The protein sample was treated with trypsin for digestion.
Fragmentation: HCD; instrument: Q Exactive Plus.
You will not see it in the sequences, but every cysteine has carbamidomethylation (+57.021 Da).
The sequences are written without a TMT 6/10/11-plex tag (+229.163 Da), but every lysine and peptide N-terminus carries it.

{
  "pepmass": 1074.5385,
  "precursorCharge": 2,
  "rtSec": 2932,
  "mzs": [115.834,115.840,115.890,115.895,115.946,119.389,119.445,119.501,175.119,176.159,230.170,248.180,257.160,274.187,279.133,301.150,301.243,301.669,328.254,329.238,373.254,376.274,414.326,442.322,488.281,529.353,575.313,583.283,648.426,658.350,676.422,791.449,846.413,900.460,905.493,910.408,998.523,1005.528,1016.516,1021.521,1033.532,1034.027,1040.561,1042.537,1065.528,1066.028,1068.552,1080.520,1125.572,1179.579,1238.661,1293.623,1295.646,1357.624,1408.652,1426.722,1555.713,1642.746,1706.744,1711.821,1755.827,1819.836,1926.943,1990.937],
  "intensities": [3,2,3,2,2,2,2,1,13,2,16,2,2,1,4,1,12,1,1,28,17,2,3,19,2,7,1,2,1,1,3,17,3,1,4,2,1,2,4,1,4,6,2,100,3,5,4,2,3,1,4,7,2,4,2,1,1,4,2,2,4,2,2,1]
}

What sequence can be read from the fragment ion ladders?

Precursor: m/z 1074.5385; charge: 2+; neutral mass: 2147.062 Da.

From a start of water plus a proton (19.018), the y ions read from the C-terminal end:
y1 175.119: +156.101 = R
y2 274.187: +99.068 = V
y3 373.254: +99.067 = V
y4 488.281: +115.027 = D
y5 575.313: +87.032 = S
y ion 910.408: +335.095 = an unread stretch
y ion 1080.520: +170.112 = perhaps A + V, or G + L/I (order unknown)
y ion 1357.624: +277.104 = perhaps N + Y (order unknown)
y ion 1706.744: +349.120 = an unread stretch
y ion 1819.836: +113.092 = L/I
Between the last y ion and the whole peptide (MH+): 328.23 = V with the terminal +229.16

b series, read from the N-terminus, starting from a proton (1.007):
b1 329.238: +328.231 = V with the terminal +229.16
b2 442.322: +113.084 = L/I
b3 529.353: +87.031 = S
b4 676.422: +147.069 = F
b5 791.449: +115.027 = D
b6 905.493: +114.044 = N
b7 1068.552: +163.059 = Y
b8 1125.572: +57.020 = G
b9 1238.661: +113.089 = L/I
b11 1426.722: +188.061 = perhaps G + M, or S + T (order unknown)

Across the two ladders, b 1426.722 to the complement of y 575.313: 147.04 = M(+15.99)

That gives VLSFDNYGL(188.061 Da)M(+15.99)SDVVR; these steps do not settle the rest. L = Leu or Ile.

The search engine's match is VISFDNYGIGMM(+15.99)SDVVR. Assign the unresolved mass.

GM weighs 188.062, for the gap of 188.061.
The peptide's calculated mass is 2147.059 Da.

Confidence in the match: 90%
Could also be: VISFDNYGIGM(+15.99)MSDVVR (prob. 5%)
Ion assignments (first sequence):
175.119 → y1
274.187 → y2
373.254 → y3
488.281 → y4
575.313 → y5
910.408 → y8
1080.520 → y10
1357.624 → y12
1706.744 → y15
1819.836 → y16
329.238 → b1
442.322 → b2
529.353 → b3
676.422 → b4
791.449 → b5
905.493 → b6
1068.552 → b7
1125.572 → b8
1238.661 → b9
1426.722 → b11
257.160 → y2-17
658.350 → y6-64
846.413 → y8-64
1016.516 → y10-64
1179.579 → y11-64
1293.623 → y12-64
1408.652 → y13-64
1555.713 → y14-64
1642.746 → y15-64
1755.827 → y16-64
1711.821 → b14-64
301.243 → a1
414.326 → a2
648.426 → a4
1040.561 → a7
1042.537 → p-64^2
1065.528 → p-18^2
1066.028 → p-17^2
230.170 → intact tag